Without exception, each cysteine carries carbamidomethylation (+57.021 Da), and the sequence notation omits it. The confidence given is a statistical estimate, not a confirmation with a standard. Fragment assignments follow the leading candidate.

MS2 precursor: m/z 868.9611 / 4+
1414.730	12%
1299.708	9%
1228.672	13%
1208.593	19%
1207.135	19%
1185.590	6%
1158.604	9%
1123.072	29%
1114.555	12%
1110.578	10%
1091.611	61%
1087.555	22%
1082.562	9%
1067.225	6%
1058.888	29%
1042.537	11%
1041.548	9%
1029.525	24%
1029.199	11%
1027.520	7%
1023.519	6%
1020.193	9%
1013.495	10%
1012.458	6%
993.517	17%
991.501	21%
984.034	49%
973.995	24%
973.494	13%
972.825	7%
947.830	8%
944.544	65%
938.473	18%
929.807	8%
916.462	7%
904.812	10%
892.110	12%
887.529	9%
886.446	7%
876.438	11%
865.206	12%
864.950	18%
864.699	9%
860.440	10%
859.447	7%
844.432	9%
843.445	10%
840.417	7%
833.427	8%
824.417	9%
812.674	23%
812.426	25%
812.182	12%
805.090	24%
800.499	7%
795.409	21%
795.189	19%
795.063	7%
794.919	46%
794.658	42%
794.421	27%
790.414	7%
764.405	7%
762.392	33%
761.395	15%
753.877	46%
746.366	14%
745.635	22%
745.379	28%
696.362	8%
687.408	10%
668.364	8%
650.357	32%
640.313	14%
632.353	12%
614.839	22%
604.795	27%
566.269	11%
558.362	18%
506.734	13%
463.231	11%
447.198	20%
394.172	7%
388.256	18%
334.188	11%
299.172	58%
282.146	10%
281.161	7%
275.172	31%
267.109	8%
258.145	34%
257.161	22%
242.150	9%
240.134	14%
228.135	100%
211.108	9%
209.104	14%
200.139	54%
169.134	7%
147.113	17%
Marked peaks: 147.113 (y1) | 200.139 (a2) | 209.104 (internal-AH) | 211.108 (b2-NH3) | 228.135 (b2) | 242.150 (internal-IQ) | 257.161 (y2-H2O) | 258.145 (y2-NH3) | 267.109 (internal-HE) | 275.172 (y2) | 281.161 (b3-H2O) | 282.146 (b3-NH3) | 299.172 (b3) | 334.188 (internal-PVH) | 388.256 (y3) | 447.198 (internal-PPHD) | 463.231 (internal-PVHE) | 558.362 (y5) | 614.839 (y11 2+) | 632.353 (b6) | 650.357 (y12 2+) | 687.408 (y6) | 696.362 (b14 2+) | 753.877 (b15 2+) | 761.395 (b7) | 805.090 (y23 3+) | 843.445 (y16 2+) | 864.699 (parent-NH3 4+) | 864.950 (parent-NH3 4+ isotope) | 865.206 (parent-NH3 4+ 2nd isotope) | 887.529 (y8) | 904.812 (y27 3+) | 944.544 (y9) | 947.830 (y28 3+) | 973.494 (b20 2+) | 973.995 (b20 2+ isotope) | 984.034 (y19 2+) | 991.501 (b30 3+) | 993.517 (y29 3+) | 1029.199 (b31 3+) | 1029.525 (b31 3+ isotope) | 1041.548 (y20 2+) | 1042.537 (b11-H2O) | 1058.888 (y31 3+) | 1082.562 (y32 3+) | 1087.555 (b22 2+) | 1091.611 (y10) | 1114.555 (b23-NH3 2+) | 1123.072 (b23 2+) | 1158.604 (y22 2+) | 1207.135 (y23 2+) | 1228.672 (y11) | 1299.708 (y12) | 1414.730 (y13)
Proposed peptides:
1. NLAPVHEGGGKPPHDPLASAIDAHFGSLEGLIQK: secure, 99%
Error: +7.3 ppm
Bonds covered: 23 of 33
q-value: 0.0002
Observed mass: 3471.815 Da
Residues whose order the peaks leave open: N1-L2, P4-V5, G8-K11, P13-H14, P16-A18, S19-A20, S27-L28

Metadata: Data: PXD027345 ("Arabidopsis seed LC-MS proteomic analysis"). The sample analysed here came from Arabidopsis thaliana. The proteins underwent trypsin digestion. The measurements used Q Exactive HF as the mass spectrometer and HCD for fragmentation.